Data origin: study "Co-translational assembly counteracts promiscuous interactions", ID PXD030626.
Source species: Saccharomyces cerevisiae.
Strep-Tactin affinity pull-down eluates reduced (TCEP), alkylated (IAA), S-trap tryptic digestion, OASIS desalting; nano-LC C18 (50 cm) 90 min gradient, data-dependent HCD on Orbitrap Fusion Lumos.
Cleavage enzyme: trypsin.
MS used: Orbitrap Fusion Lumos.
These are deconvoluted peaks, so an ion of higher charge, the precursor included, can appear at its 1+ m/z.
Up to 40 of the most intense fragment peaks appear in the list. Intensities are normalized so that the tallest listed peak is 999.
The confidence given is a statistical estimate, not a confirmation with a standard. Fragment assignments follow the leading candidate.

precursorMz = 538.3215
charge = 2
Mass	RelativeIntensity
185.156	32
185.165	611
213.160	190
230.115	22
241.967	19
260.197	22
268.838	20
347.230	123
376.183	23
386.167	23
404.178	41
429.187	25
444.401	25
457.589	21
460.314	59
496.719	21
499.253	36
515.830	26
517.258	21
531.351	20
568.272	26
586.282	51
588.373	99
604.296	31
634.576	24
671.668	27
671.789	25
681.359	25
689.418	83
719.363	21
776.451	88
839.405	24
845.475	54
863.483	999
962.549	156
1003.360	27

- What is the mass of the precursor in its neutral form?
  Result 1074.628 Da; calc: (m/z − 1.00728) × 2.

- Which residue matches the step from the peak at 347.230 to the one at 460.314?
  gap=113.084; residue=leucine or isoleucine (L/I); residue mass=113.084

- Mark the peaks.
  y(2) (260.20) | y(3) (347.23) | y(4) (460.31) | y(5) (531.35) | y(6) (588.37) | y(7) (689.42) | y(8) (776.45) | y(9) (863.48) | y(10) (962.55) | b(2) (213.16) | y(9)-H2O (845.48) | a(2) (185.17) | TGA internal (230.12)

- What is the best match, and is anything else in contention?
  1. IVSSTGALSLK, 99%

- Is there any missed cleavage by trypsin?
  None.

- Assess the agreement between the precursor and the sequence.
  The calculated m/z is 538.3215, so the error is 0.0 ppm.

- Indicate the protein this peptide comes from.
  Dihydrolipoyl dehydrogenase, mitochondrial (LPD1, P09624), residues 191 to 201.